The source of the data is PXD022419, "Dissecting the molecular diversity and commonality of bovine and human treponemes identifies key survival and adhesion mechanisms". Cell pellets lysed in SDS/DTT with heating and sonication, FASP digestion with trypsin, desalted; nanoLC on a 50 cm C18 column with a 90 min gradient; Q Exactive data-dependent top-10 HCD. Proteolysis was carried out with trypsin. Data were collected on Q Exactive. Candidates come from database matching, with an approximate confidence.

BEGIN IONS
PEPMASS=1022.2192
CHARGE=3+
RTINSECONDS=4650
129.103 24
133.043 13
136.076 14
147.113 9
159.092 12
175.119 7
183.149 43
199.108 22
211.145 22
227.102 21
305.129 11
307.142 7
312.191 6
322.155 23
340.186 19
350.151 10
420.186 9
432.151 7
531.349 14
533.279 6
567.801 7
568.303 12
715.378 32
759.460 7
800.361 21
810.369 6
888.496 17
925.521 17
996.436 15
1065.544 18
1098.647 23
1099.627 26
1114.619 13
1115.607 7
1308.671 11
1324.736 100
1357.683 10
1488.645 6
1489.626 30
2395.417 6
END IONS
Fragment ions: y1 (147.113) | y5 (531.349) | y7 (759.460) | y8 (888.496) | y10 (1098.647) | y12 (1324.736) | b7 (715.378) | b9 (925.521) | y1-H2O (129.103) | internal IPE (340.186) | immonium C(cam) (133.043)
Call: KPFN[+0.9840]GVAPIGTC[+57.0215]VGDLIPEPIELDTGIIK
Confidence: 0.80
Observed mass: 3063.636 Da